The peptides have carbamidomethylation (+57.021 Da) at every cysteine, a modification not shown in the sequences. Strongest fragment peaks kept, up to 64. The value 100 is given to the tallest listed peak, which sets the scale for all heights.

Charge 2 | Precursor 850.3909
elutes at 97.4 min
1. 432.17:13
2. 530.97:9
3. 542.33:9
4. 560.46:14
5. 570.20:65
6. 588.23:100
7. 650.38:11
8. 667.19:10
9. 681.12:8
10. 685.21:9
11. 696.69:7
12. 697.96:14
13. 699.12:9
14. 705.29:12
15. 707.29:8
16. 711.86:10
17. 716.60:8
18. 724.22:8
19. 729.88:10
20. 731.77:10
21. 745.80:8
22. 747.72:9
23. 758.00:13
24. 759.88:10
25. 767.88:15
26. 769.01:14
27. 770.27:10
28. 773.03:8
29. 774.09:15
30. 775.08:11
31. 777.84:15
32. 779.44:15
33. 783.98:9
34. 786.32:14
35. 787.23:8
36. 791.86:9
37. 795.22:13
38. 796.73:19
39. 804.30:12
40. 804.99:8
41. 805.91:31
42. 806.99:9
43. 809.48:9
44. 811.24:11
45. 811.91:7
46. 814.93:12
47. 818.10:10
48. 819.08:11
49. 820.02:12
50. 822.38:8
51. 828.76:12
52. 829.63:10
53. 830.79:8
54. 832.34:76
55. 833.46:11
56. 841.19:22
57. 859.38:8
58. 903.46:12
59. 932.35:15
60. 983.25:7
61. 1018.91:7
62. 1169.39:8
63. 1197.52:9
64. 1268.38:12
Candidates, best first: {"[Delta:H(2)C(2)]-EIAYFFGEGEVCPR": "tentative"}
Measured neutral mass: 1698.767 Da
Annotation: y3 432.17; y8 903.46; y10 1197.52; y11 2+ 681.12; y13 2+ 773.03; b5 650.38; b8 983.25; b10 1169.39; b11 1268.38; y12-H2O 2+ 707.29; b6-H2O 779.44

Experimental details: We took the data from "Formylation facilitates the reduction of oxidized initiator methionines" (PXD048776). The sample was obtained from Escherichia coli. In vitro reduction of oxidized formylated substrate by MsrA or MsrB; peptides analysed on a 30 cm C18 nanoLC column with an Easy nLC-1200 coupled to an Orbitrap Fusion Lumos, positive mode, data-dependent acquisition with CID ion-trap MS2. Recorded for this sample: method: C18 nanoLC, Orbitrap Fusion Lumos, positive mode, DDA CID. Proteolytic enzyme: trypsin. Fragment ions were generated by CID. Expect fragment mass errors of up to 0.5 m/z.